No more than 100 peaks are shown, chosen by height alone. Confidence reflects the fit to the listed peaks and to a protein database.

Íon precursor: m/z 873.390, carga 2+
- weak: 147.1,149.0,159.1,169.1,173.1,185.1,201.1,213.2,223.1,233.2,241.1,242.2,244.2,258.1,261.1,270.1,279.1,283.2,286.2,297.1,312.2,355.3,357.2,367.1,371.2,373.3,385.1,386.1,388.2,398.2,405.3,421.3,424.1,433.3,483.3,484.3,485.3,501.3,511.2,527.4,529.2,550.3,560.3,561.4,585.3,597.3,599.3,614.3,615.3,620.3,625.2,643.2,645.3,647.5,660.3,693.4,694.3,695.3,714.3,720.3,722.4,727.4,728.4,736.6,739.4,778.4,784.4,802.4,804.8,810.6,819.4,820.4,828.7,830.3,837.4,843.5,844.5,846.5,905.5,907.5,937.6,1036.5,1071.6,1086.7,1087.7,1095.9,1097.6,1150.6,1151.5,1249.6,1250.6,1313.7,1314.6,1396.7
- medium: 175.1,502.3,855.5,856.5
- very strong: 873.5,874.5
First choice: GDLFYNEEEVEVM[Oxidation]R 0.90
Mods: oxidation on M13 | Bonds covered: 11 of 13 | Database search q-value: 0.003 | Neutral mass: 1744.765 Da
Ions assigned: 173.1 is b2, 175.1 is y1, 258.1 is a3, 286.2 is b3, 421.3 is y3, 433.3 is b4, 550.3 is y4, 693.4 is b6-NH3, 778.4 is y6, 907.5 is y7, 1036.5 is y8, 1097.6 is b9, 1150.6 is y9, 1313.7 is y10, 1314.6 is y10 isotope

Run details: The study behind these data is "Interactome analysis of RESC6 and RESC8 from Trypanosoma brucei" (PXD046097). The origin of the sample is Trypanosoma brucei. Sample conditions: strain: procyclic form 29-13; material: mitochondrial extract; extract: streptavidin pulldown of biotinylated proteins; genotype: RESC6-TurboID, RESC14 RNAi. Proteins were subjected to digestion with trypsin. Fragmentation was carried out by HCD, with Orbitrap Fusion Lumos as the instrument. The fragment scans are low resolution (about ±0.5 m/z).